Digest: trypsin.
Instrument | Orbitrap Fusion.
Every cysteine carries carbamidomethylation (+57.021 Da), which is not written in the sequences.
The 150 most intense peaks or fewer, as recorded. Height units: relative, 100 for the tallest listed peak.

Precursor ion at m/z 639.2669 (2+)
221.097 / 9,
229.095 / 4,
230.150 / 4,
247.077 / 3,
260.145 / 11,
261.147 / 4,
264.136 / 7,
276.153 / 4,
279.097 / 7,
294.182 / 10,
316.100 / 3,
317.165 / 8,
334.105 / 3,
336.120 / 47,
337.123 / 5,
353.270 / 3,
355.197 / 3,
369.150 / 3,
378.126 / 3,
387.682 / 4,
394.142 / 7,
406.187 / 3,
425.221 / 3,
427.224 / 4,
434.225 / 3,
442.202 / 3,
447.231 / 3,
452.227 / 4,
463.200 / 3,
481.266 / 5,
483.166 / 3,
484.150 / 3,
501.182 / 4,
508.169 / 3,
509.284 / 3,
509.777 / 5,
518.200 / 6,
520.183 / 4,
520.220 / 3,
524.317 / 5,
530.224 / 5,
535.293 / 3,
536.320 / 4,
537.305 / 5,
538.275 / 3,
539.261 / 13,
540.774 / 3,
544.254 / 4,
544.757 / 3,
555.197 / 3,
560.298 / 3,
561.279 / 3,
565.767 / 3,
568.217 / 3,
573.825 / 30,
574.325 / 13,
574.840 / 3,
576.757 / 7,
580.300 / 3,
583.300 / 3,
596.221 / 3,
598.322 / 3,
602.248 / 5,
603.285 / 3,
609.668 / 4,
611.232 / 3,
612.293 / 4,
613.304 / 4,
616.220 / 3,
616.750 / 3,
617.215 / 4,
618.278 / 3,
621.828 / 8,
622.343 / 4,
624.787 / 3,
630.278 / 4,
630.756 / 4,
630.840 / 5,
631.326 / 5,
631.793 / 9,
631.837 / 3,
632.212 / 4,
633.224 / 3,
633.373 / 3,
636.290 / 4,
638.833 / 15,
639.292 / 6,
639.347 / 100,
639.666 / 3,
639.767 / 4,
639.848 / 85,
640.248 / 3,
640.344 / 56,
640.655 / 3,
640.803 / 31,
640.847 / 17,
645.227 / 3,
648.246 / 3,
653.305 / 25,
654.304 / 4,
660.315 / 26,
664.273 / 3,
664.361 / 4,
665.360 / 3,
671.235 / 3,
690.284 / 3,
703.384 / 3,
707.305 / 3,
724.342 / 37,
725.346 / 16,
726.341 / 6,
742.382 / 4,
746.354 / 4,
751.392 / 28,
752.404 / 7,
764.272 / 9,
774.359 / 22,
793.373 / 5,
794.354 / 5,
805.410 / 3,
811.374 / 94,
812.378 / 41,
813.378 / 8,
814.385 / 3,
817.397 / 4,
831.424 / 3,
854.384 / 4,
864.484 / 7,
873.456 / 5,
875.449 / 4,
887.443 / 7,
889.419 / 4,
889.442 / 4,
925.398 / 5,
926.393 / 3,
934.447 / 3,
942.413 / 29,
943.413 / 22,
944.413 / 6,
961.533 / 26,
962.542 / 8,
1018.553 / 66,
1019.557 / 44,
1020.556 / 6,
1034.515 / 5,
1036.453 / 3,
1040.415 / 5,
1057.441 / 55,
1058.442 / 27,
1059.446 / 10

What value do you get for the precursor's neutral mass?
1276.519 Da. Working: subtract the proton mass 1.00728 from the m/z, then multiply by 2.

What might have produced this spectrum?
GYDMSANNMFK, probability 99%

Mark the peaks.
294.18 y2 +FK, 425.22 y3 +M, 539.26 y4 +N, 653.31 y5 +N, 724.34 y6 +A, 811.37 y7 +S, 406.19 y7²⁺, 942.41 y8 +M, 1057.44 y9 +D, 336.12 b3 +GYD, 794.35 y7-NH3, 463.20 y8-NH3²⁺, 1040.42 y9-NH3, 520.22 y9-H2O²⁺, 602.25 y10-NH3²⁺, 630.76 precursor-NH3²⁺, 334.11 internal DMS, 337.12 b3 M+1, 654.30 y5 M+1, 725.35 y6 M+1, 812.38 y7 M+1, 813.38 y7 M+2, 814.39 y7 M+3, 943.41 y8 M+1, 944.41 y8 M+2, 1058.44 y9 M+1, 1059.45 y9 M+2
Likely also present: MKGPISQFIEK (2+), giving 276.15 y2, 317.17 b3, 664.36 y5, 751.39 y6, 864.48 y7, 961.53 y8, 1018.55 y9